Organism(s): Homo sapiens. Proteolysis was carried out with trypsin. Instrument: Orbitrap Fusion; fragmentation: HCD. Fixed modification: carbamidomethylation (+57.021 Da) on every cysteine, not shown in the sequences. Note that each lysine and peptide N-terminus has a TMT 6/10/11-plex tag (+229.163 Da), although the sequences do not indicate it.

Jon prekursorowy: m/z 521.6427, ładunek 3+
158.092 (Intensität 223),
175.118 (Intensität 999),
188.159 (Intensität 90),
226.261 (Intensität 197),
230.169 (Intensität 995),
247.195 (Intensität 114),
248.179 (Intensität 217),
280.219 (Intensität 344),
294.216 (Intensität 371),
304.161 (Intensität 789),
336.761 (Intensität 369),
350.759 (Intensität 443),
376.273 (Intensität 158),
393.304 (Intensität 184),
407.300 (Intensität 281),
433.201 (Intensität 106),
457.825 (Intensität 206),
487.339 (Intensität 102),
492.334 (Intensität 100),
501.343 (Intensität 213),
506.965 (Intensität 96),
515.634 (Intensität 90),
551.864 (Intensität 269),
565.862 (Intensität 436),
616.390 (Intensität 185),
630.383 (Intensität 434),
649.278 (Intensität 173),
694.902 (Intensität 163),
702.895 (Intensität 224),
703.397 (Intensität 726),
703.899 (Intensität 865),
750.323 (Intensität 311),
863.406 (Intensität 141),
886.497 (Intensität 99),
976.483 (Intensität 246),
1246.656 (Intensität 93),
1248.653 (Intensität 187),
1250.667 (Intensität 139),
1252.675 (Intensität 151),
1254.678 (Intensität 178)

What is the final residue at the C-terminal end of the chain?
Arginine [R].

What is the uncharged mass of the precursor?
It is 1561.906 Da, since (m/z − 1.00728) × 3 gives that value.

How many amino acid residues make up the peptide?
Residue count: 9.

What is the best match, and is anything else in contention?
1. KLITSEEER, 0.99

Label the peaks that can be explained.
175.118 -> y1 | 230.169 -> cleaved tag | 304.161 -> y2 | 350.759 -> b2^2+ | 565.862 -> b6^2+ | 630.383 -> b7^2+ | 294.216 -> b1^2+ | 750.323 -> y6 | 407.300 -> b3^2+ | 976.483 -> y8 | 158.092 -> y1-17 | 501.343 -> b5^2+ | 457.825 -> b4^2+ | 649.278 -> y5 | 694.902 -> b8^2+ | 863.406 -> y7 | 433.201 -> y3 | 492.334 -> b5-18^2+ | 515.634 -> parent-18^3+

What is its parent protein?
TP53-binding protein 1 (TP53BP1, Q12888), residues 1669 to 1677.

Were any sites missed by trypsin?
1 missed: after K1.

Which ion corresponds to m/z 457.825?
The ion at m/z 457.825 is b4^2+, corresponding to the first 4 residues (KLIT), charge 2+.

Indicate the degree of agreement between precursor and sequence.
The calculated m/z equals 521.6433; accordingly, the error equals -1.2 ppm.